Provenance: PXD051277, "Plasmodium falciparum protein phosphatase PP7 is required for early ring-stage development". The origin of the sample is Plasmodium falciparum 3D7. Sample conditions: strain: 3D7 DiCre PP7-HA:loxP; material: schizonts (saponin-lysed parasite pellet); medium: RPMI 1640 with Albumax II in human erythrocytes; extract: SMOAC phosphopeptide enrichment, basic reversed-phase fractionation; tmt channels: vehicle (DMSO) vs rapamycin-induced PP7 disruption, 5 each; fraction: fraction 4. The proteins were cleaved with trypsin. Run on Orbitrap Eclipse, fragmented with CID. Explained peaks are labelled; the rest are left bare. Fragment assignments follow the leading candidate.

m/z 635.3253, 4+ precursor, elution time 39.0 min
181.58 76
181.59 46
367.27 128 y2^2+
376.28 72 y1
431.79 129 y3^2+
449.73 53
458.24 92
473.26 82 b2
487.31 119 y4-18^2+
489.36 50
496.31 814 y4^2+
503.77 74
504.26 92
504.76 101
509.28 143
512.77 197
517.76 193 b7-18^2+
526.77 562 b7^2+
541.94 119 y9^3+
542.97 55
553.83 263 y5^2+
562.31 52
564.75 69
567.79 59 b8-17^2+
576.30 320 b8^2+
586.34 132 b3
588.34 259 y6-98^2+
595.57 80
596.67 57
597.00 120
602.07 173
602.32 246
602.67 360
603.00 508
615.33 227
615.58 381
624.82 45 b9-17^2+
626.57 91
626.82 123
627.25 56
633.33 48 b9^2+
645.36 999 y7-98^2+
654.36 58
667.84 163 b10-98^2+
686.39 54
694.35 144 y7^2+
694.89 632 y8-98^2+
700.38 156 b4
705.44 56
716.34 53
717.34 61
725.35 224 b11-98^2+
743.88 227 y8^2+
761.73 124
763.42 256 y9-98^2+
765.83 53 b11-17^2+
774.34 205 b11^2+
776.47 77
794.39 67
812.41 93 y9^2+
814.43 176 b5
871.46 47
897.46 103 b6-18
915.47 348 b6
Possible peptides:
* [TMT6plex]-ENINNTHVNS[Phospho]DEEK[TMT6plex]K[TMT6plex] - 99%
Modifications: a TMT 6/10/11-plex tag on the N-terminus, phosphorylation on S10, a TMT 6/10/11-plex tag on K14 and a TMT 6/10/11-plex tag on K15
Theoretical neutral mass: 2537.2731 Da
Mass error: -0.4 ppm
Explained intensity: 63%
Bonds covered: 13 of 14
From protein: BEACH domain-containing protein, putative (PF3D7_1124100, Q8IIC2)
Precursor neutral mass: 2537.272 Da
Residues the ladder does not order: E1-N2